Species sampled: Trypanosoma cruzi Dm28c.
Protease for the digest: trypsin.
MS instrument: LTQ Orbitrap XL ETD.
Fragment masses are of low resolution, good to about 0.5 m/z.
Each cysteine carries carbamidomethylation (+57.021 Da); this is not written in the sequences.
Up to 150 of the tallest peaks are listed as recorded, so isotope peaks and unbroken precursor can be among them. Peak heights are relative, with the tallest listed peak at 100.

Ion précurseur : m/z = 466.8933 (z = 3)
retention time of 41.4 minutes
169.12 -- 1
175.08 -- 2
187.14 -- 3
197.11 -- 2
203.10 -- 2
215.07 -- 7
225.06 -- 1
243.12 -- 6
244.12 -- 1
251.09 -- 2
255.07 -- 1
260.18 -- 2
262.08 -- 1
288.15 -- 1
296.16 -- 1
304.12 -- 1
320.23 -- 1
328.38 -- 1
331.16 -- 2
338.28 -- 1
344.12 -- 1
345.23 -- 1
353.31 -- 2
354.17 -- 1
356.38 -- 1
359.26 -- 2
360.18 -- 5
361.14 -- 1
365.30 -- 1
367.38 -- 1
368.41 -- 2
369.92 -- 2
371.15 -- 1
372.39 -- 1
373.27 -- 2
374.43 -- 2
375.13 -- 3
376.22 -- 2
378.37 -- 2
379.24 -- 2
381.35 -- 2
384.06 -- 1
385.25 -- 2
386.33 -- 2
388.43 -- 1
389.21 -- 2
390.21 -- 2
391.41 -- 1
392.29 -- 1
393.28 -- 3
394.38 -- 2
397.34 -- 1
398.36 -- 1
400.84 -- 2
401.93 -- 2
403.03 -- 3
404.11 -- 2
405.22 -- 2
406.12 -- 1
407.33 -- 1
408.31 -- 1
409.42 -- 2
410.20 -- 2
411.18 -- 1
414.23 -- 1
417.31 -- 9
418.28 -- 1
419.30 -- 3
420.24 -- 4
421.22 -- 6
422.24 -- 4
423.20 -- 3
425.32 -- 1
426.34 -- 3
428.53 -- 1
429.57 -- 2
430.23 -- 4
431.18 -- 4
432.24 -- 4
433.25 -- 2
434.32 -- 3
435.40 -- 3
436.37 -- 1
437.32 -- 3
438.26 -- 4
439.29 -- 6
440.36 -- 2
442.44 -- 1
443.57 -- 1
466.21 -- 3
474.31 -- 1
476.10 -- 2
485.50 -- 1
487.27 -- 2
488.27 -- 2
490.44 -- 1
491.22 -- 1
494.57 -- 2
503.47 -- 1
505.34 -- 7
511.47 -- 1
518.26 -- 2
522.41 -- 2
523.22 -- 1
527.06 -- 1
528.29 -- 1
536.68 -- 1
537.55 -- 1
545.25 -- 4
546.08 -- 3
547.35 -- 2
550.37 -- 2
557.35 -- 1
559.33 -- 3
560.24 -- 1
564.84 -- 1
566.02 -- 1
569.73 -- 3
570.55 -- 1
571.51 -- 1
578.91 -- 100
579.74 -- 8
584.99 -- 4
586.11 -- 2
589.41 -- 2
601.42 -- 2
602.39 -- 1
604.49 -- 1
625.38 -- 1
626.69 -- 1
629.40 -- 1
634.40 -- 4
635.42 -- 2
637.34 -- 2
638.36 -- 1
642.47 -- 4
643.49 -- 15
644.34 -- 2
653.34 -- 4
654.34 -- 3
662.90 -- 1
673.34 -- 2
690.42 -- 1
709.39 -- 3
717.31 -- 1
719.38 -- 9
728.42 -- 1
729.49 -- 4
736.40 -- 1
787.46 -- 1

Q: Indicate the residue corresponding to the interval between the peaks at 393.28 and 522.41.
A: The gap comes to 129.13. The residue that fits is glutamate (E), residue mass 129.04.

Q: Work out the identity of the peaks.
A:
* 393.28 = y_3
* 522.41 = y_4
* 578.91 = y_9++
* 643.49 = y_10++
* 243.12 = b_2

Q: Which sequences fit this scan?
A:
#1 LEFSRDEEAFR (confidence 99%)

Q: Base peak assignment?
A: The signal at m/z 578.91 is annotated y_9++: the last 9 residues (FSRDEEAFR), charge 2+.

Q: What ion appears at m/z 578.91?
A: The ion at m/z 578.91 is y_9++, corresponding to the last 9 residues (FSRDEEAFR), charge 2+.